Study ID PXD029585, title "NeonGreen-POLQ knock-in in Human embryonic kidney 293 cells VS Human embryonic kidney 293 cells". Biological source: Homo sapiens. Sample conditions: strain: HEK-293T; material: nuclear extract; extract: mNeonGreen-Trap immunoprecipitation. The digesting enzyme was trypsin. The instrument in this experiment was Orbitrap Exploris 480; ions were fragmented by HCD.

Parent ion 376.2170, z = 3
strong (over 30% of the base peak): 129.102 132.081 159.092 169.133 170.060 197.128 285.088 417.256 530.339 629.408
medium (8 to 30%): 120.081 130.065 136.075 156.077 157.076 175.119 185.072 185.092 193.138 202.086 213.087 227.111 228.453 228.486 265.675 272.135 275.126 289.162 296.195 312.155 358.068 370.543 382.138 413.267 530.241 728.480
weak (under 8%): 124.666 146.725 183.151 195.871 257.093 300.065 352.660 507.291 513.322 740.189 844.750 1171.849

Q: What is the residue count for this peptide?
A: A total of 9 residues.

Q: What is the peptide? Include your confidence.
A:
- WDPVVLKNR: very strong, 99%

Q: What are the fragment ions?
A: 175.119 = y1; 289.162 = y2; 417.256 = y3; 530.339 = y4; 265.675 = y4²⁺; 629.408 = y5; 728.480 = y6; 413.267 = y7²⁺; 272.135 = y2-NH3; 370.543 = prec-NH3³⁺; 169.133 = int. PV-CO; 185.092 = int. DP-CO; 197.128 = int. PV; 213.087 = int. DP; 296.195 = int. PVV; 312.155 = int. DPV; 159.092 = Imm-W

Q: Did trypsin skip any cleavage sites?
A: Missed after K7; count 1.

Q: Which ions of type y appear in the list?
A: y1, y2, y3, y4, y5, y6 and y7.